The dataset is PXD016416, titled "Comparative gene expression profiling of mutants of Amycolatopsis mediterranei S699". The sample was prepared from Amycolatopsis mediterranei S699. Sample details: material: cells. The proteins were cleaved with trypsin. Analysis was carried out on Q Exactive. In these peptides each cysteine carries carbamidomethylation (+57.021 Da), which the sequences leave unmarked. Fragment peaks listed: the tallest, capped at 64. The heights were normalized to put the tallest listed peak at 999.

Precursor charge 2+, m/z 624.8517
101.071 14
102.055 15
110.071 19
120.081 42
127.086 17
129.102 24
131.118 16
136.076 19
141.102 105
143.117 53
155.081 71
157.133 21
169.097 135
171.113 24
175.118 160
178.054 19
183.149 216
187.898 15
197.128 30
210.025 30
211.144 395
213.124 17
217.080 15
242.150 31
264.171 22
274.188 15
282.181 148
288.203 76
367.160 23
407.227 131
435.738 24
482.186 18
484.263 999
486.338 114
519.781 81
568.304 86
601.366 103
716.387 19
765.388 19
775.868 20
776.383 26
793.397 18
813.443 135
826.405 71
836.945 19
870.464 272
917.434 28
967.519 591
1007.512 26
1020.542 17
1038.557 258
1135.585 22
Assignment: LPAPGPDDVLVR
Match confidence: 99%
Mods: none | Monoisotopic mass: 1247.6874 Da | Mass error: +1.2 ppm | Measured neutral mass: 1247.689 Da | Order not shown by the fragments: V9-L10
Peak annotations: 484.263 = y9(2+); 967.519 = y9; 211.144 = b2; 870.464 = y8; 1038.557 = y10; 183.149 = a2; 175.118 = y1; 282.181 = b3; 813.443 = y7; 169.097 = internal-PA; 407.227 = y7(2+); 486.338 = y4; 141.102 = internal-PA-28; 601.366 = y5; 568.304 = y11(2+); 519.781 = y10(2+); 155.081 = internal-PG; 435.738 = y8(2+); 367.160 = internal-PGPD; 264.171 = b3-18; 716.387 = y6; 482.186 = internal-PGPDD; 1020.542 = y10-18; 127.086 = internal-PG-28; 274.188 = y2